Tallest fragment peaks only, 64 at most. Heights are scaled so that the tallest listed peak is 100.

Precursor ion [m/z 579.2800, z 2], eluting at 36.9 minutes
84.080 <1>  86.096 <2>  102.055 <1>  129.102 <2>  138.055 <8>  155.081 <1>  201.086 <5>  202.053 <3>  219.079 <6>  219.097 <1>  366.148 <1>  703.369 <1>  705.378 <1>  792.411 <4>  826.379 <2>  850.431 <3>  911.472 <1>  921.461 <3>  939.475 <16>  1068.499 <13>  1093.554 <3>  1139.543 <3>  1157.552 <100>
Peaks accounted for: {"y2 +EA": 219.10, "y7": 705.38, "y8 +S": 792.41, "b2 +AM(+15.99)": 219.08, "b3 +F": 366.15, "b8": 826.38, "b10 +LE": 1068.50, "y2-H2O": 201.09, "b2-CH4SO": 155.08, "b9-H2O": 921.46, "precursor": 1157.55, "imm(K-NH3)": 84.08, "imm(L/I)": 86.10, "imm(E)": 102.06}
Call: AM(+15.99)FSKTGSLEA
Certainty: confident
Monoisotopic mass: 1156.5434 Da | Precursor mass error: +1.7 ppm | Bond coverage: 6 of 10 | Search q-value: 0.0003 | From protein: Proteasome activator complex subunit 4 (PSME4, Q14997) | Position in protein: 407-417 | Measured neutral mass: 1156.545 Da | Order not shown by the fragments: A1-M2, K5-S8

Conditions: Organism(s): Homo sapiens. Sample details: run type: fraction series; strain: SK-N-MC expressing HLA-A*02:01; material: cells; health: Ewing sarcoma; treatment: untreated; extract: HLA class I peptides (bb7.2 immunoprecipitation); fraction: 7. These are peptides measured without any protease digest. Acquired on Orbitrap Fusion.